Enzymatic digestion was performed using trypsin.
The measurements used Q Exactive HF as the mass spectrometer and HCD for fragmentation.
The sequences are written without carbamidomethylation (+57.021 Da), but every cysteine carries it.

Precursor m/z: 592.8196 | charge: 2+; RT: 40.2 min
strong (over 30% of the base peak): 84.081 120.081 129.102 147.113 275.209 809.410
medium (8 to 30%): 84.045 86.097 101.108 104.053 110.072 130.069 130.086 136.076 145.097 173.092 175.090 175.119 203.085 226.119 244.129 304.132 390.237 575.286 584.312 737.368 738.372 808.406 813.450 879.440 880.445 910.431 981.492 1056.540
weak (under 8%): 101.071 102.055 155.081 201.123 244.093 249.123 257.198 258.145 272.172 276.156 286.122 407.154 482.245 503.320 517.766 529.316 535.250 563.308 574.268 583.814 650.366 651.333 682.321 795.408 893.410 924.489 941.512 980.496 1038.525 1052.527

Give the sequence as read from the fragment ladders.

In neutral form, the 2+ precursor at m/z 592.8196 has a mass of 1183.625 Da.

Stepping through the y ions from the C-terminus, beginning from water plus a proton (19.018):
y1 147.113: +128.095 = K
y2 275.209: +128.096 = K
y3 390.237: +115.028 = D
y4 503.320: +113.083 = L/I
y6 813.450: +310.130 = a mass that would fit F + Y
y7 941.512: +128.062 = Q
y8 1056.540: +115.028 = D
MH+ - last y ion: 128.09 = K

b fragments, read from the N-terminus, starting with one proton (1.007):
b2 244.129: +243.122 = a mass that would fit D + K, or R + S
b4 535.250: +291.121 = a mass that would fit Q + Y
b5 682.321: +147.071 = F
b6 795.408: +113.087 = L/I
b7 910.431: +115.023 = D
b8 1038.525: +128.094 = K
From: last b ion; to: whole peptide (MH+ - H2O); difference: 128.10 = K

Between the cleavages of b 535.250 and y 813.450, by the precursor mass: 163.06 = Y

The matched peptide reads KDQYFLDKK and has a calculated mass of 1183.624 Da. Caveat: nothing in these steps tells L from I.

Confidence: 99%
Assigned peaks:
  129.10 y1-H2O
  84.08 immonium K-NH3
  147.11 y1
  275.21 y2
  120.08 immonium F
  86.10 immonium L/I
  130.09 y1-NH3
  910.43 b7
  244.13 b2
  226.12 b2-H2O
  1056.54 y8
  584.31 parent-NH3 2+
  84.05 immonium Q-NH3
  101.11 a1
  813.45 y6
  390.24 y3
  136.08 immonium Y
  583.81 parent-H2O 2+
  795.41 b6
  101.07 immonium Q
  257.20 y2-H2O
  941.51 y7
  1038.53 b8
  407.15 internal DQY
  682.32 b5
  503.32 y4
  535.25 b4
  924.49 y7-NH3
  893.41 b7-NH3